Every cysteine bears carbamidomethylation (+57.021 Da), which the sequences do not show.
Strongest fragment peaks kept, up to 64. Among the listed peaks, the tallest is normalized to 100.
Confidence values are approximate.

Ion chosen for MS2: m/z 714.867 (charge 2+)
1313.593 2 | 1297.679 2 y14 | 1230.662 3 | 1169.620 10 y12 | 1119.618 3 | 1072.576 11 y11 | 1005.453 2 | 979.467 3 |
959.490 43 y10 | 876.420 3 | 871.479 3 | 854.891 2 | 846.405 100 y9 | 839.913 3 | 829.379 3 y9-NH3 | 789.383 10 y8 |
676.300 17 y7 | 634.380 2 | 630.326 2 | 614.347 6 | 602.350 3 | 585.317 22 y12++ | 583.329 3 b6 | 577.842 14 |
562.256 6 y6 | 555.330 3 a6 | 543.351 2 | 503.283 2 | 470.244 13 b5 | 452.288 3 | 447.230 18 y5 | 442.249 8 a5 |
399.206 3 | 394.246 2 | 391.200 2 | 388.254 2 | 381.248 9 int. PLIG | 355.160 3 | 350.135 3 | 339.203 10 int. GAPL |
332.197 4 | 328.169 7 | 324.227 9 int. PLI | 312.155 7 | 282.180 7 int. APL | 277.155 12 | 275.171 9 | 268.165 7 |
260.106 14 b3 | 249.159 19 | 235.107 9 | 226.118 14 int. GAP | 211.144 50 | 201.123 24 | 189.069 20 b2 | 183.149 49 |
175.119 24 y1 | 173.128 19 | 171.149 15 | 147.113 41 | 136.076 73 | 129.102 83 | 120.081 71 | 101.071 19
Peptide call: MGAPLIGINDSGGAR
Reliability: 0.99
Other possibilities: none
Modifications: none; Calculated monoisotopic mass: 1427.7191 Da; Bond coverage: 11 of 14; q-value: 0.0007; Order not shown by the fragments: S11-A14

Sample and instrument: The proteins underwent trypsin digestion. Spectrometer: Q Exactive HF.